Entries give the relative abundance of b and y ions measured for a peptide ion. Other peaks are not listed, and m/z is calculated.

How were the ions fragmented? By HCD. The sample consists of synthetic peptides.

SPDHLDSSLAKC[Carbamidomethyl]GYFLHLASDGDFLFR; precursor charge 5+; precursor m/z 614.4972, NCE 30
175.119 17 y1
185.092 2 b2
218.139 7 y3^2
291.674 6 y4^2
300.119 2 b3
322.187 100 y2
435.271 85 y3
437.178 6 b4
512.241 1 b10^2
550.262 6 b5
582.340 35 y4
643.637 15 b17^3
656.304 6 b12^2
665.289 6 b6
681.332 7 b18^3
697.367 5 y5
705.011 10 b19^3
706.347 1 y18^3
734.021 4 b20^3
754.388 2 y6
772.364 14 b21^3
791.371 7 b22^3
829.713 31 b23^3
839.353 6 b8
839.880 2 b15^2
896.422 11 b16^2
952.437 6 b9
956.447 6 y8
964.952 6 b17^2
965.453 6 b26^3
1021.494 3 b18^2
1023.474 15 b10
1057.012 2 b19^2
1244.066 2 b23^2

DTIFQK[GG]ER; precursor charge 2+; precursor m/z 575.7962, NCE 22
175.119 10 y1
217.082 18 b2
304.162 15 y2
330.166 33 b3
411.217 22 y5^2
467.759 46 y6^2
477.234 13 b4
518.283 13 y7^2
546.299 32 y3
674.358 50 y4
821.426 100 y5
934.510 14 y6

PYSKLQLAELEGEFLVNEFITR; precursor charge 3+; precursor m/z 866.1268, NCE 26
175.119 17 y1
261.123 10 b2
276.167 19 y2
348.155 4 b3
389.251 12 y3
451.261 2 b8^2
476.250 8 b4
515.782 15 b9^2
536.319 21 y4
569.816 6 y9^2
572.324 12 b10^2
589.334 4 b5
636.845 15 b11^2
665.362 27 y5
717.393 13 b6
729.877 35 b13^2
779.405 83 y6
783.912 2 y13^2
803.412 23 b14^2
830.477 19 b7
859.954 8 b15^2
878.473 100 y7
901.514 15 b8
909.488 6 b16^2
991.557 56 y8
1030.557 23 b9
1031.031 6 b18^2
1104.565 4 b19^2
1138.625 44 y9
1143.641 12 b10
1168.628 6 y20^2
1250.160 4 y21^2
1267.668 10 y10
1272.683 13 b11
1324.690 38 y11
1329.705 4 b12
1453.732 13 y12
1458.747 10 b13
1605.816 4 b14

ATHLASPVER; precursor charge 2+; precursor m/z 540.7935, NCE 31
173.092 2 b2
175.119 10 y1
310.151 52 b3
423.235 23 b4
454.751 100 y8^2
494.272 10 b5
500.283 15 y4
505.275 13 y9^2
581.304 4 b6
587.315 30 y5
658.352 96 y6
771.436 62 y7
908.495 7 y8

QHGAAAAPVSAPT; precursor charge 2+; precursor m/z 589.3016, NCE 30
120.066 13 y1
217.118 100 y2
266.125 2 b2
288.155 6 y3
304.151 3 b7^2
352.677 9 b8^2
402.212 3 b9^2
445.728 2 b10^2
465.220 2 b5
536.258 6 b6
571.309 7 y6
607.295 29 b7
803.416 5 b9
961.485 21 b11

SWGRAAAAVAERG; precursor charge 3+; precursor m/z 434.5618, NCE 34
232.140 11 y2
266.148 1 y5^2
274.119 7 b2
301.666 2 y6^2
315.161 2 b6^2
337.185 2 y7^2
361.183 15 y3
432.220 92 y4
486.273 6 y10^2
487.241 3 b4
514.783 100 y11^2
531.289 37 y5
558.278 3 b5
602.326 24 y6
607.823 17 y12^2
629.315 13 b6
673.363 13 y7
700.353 25 b7
744.400 10 y8
771.390 31 b8
815.437 6 y9
870.458 2 b9

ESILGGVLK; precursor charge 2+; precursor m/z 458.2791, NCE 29
147.113 8 y1
217.082 7 b2
260.197 13 y2
293.700 4 y6^2
330.166 3 b3
350.242 3 y7^2
359.265 1 y3
416.287 9 y4
473.308 100 y5
586.392 66 y6
699.476 17 y7
786.508 5 y8

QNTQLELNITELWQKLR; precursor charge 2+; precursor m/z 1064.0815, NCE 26
175.119 20 y1
243.109 20 b2
288.203 20 y2
344.156 20 b3
416.298 10 y3
472.215 20 b4
544.357 10 y4
714.342 20 b6
730.436 50 y5
828.478 10 y13^2
843.520 50 y6
941.469 20 b8
943.031 60 y15^2
972.562 40 y7
1054.553 20 b9
1073.610 100 y8
1186.694 50 y9
1300.737 80 y10
1413.821 50 y11
1542.864 50 y12
1655.948 10 y13

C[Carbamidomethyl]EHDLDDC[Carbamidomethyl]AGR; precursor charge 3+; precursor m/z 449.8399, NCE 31
175.119 25 y1
232.108 8 y4^2
232.140 61 y2
271.587 17 b4^2
289.621 2 y5^2
290.081 1 b2
303.178 100 y3
328.129 7 b5^2
385.642 25 b6^2
427.139 17 b3
443.156 16 b7^2
463.208 61 y4
529.720 2 y9^2
542.166 53 b4
578.235 42 y5
655.250 18 b5
693.262 25 y6
770.277 25 b6
806.346 2 y7
885.304 23 b7
921.373 1 y8
1045.335 1 b8

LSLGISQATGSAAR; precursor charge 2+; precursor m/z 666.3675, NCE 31
175.119 9 y1
201.123 14 b2
246.156 1 y2
317.193 2 y3
371.229 22 b4
404.225 2 y4
424.715 1 y9^2
461.247 11 y5
484.313 2 b5
509.767 1 y11^2
562.294 23 y6
566.309 4 y12^2
633.331 30 y7
699.404 1 b7
761.390 24 y8
848.422 100 y9
961.506 12 y10
1018.528 42 y11
1131.612 7 y12
1218.644 3 y13

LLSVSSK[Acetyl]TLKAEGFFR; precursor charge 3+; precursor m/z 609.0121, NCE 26
227.175 10 b2
314.207 2 b3
526.277 2 y4
655.320 1 y5
663.364 4 y11^2
706.880 24 y12^2
726.357 2 y6
756.414 10 y13^2
799.930 100 y14^2
854.452 1 y7
856.473 10 y15^2
967.536 1 y8
1068.584 1 y9

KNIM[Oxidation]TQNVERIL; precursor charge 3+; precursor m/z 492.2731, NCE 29
132.102 29 y1
252.136 6 b4^2
315.203 5 y5^2
356.229 21 b3
401.287 19 y3
423.711 4 b7^2
473.245 4 b8^2
503.265 25 b4
530.330 100 y4
560.295 4 y9^2
604.312 15 b5
629.398 40 y5
672.359 4 b11^2
732.371 10 b6
743.441 67 y6
846.414 12 b7
871.500 6 y7